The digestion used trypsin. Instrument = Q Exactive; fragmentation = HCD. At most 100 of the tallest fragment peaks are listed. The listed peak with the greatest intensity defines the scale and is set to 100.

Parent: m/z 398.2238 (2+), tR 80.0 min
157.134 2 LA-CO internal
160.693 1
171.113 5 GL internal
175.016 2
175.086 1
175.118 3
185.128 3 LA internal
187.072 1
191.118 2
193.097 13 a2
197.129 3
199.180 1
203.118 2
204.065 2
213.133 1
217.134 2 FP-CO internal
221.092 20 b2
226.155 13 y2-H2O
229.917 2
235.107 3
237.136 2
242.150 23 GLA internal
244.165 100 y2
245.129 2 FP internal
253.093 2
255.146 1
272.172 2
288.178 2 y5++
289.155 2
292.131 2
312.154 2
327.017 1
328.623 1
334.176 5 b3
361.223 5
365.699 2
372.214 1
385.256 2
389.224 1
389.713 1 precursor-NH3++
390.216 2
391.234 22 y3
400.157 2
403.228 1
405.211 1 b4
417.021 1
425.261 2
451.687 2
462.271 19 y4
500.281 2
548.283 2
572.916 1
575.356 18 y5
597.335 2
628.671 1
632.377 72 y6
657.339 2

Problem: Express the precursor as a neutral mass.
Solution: 794.433 Da, i.e. (m/z − 1.00728) × 2.

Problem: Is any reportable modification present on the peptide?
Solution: None.

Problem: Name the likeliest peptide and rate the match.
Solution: YGLAFPK
Probability correct: 99%

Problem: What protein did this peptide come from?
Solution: Carbamoyl phosphate synthase large chain, N-terminal section (carB1, O67869), residues 406 to 412.